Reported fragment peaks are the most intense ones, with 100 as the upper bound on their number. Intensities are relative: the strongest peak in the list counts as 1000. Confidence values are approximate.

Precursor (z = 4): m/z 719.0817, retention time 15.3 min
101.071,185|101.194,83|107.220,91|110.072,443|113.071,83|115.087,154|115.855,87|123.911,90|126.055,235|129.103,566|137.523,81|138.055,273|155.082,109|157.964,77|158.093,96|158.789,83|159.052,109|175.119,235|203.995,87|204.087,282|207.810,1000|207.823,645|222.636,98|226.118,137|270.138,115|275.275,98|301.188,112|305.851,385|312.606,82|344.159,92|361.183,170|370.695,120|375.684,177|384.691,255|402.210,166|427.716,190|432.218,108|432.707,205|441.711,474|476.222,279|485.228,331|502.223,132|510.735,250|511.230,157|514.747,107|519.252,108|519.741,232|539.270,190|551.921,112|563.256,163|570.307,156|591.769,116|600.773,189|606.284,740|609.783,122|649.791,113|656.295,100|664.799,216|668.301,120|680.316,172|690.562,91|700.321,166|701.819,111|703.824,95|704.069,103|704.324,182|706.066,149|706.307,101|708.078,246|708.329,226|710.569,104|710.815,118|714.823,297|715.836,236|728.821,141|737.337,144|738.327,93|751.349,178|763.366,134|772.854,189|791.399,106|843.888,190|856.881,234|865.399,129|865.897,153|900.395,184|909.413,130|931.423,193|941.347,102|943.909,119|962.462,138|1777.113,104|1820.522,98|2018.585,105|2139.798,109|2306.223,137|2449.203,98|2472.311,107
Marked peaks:
Q immonium	101.071
H immonium	110.072
y1-NH3	158.093
y1	175.119
b5^2+	270.138
y3-NH3	344.159
y3	361.183
b7-H2O^2+	375.684
b7^2+	384.691
b4	402.210
y4	432.218
b8-H2O^2+	432.707
b8^2+	441.711
b9-H2O^2+	476.222
b9^2+	485.228
y5-NH3	502.223
y5	519.252
b10-H2O^2+	519.741
b5	539.270
b11-H2O^2+	563.256
b12-H2O^2+	591.769
b12^2+	600.773
y6	606.284
y12-NH3^2+	649.791
b13-NH3^2+	656.295
b13^2+	664.799
b14^2+	700.321
y13^2+	701.819
y14-NH3^2+	728.821
y14^2+	737.337
b7-NH3	751.349
y15^2+	772.854
y17-NH3^2+	856.881
y17^2+	865.399
y17^2+ isotope	865.897
y18-NH3^2+	900.395
y19-NH3^2+	943.909
y9	962.462
Sequences that fit:
1) SGTRHTQNSSSGQAASSHEQ(deam)ARSSAGER via the M+1 peak, 90%
Modifications: deamidation on Q20
Calculated monoisotopic mass: 2871.2840 Da
Matched intensity: 42%
Bond coverage: 16 of 27
Observed mass: 2872.298 Da (M+1 peak)
Stretches of unproven order: S1-R4, T6-Q7, S16-E19, Q20-R22, G26-E27

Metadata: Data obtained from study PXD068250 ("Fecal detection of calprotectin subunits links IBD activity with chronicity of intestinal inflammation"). This sample is of Homo sapiens origin. Proteins were digested with trypsin. Mass spectrometer Orbitrap Eclipse, fragmentation HCD.